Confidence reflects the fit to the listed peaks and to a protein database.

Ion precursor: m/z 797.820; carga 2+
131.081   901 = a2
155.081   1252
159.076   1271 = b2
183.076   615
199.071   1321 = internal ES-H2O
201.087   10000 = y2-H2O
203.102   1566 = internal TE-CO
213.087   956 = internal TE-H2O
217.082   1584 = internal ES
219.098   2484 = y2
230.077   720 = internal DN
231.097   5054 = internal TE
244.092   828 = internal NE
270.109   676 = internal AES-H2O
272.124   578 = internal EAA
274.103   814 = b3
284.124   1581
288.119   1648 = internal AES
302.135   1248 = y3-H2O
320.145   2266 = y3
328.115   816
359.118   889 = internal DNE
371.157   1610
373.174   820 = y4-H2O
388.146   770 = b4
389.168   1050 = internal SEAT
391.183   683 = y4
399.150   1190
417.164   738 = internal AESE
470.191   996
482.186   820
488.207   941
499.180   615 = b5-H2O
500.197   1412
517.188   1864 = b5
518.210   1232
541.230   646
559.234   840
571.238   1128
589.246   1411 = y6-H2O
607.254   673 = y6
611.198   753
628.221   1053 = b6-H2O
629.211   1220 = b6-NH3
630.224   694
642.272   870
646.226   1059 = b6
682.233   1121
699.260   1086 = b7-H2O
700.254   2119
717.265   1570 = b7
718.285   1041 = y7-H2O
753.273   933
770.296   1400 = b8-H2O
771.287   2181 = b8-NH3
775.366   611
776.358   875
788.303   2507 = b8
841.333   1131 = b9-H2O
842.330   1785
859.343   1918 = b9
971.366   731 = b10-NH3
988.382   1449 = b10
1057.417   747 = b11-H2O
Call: SADNEEAAAESEATEA (prob. 99%)
Molecular formula: C61H95N17O33
Monoisotopic mass: 1593.6278 Da
Explained intensity: 72%
Bond coverage: 12 of 15
Species: Paracoccus denitrificans

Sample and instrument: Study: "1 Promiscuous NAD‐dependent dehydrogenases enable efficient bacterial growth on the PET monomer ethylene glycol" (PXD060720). The sample comes from Paracoccus denitrificans SD1. Protease: trypsin. Instrument and fragmentation method: Orbitrap Exploris 480, HCD.